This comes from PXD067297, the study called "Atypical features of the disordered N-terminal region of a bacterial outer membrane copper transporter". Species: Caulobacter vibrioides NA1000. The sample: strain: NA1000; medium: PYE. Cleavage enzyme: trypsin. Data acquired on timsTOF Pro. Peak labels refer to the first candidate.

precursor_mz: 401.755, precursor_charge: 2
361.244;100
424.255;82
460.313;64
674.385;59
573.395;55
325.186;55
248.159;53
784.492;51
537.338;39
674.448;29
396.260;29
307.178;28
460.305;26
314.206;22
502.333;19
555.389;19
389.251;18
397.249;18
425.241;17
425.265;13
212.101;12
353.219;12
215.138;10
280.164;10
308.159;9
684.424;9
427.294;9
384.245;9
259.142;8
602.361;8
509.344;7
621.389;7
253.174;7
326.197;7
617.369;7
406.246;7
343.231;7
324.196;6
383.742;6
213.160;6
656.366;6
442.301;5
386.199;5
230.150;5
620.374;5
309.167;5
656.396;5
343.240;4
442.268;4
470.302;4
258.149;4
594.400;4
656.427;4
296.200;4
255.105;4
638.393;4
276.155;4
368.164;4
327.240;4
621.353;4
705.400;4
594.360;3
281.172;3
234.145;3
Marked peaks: {"248.159": "y2", "361.244": "y3", "460.313": "y4", "573.395": "y5", "674.448": "y6", "442.268": "b4", "656.396": "b6", "230.150": "y2-H2O", "343.231": "y3-H2O", "442.301": "y4-H2O", "555.389": "y5-H2O", "656.427": "y6-H2O", "212.101": "b2-H2O", "325.186": "b3-H2O", "424.255": "b4-H2O", "425.241": "b4-NH3", "537.338": "b5-H2O", "638.393": "b6-H2O", "213.160": "internal LV", "215.138": "internal TL", "314.206": "internal TLV", "427.294": "internal TLVL"}
Interpretation: QTLVLTK (prob. 99%)
PTMs: none
Calculated monoisotopic mass: 801.4960 Da
Intensity explained: 57%
Bonds covered: 6 of 6
Protein match: Large ribosomal subunit protein uL4 (rplD, B8H4D5)
Protein positions: 190-196
Species: Caulobacter vibrioides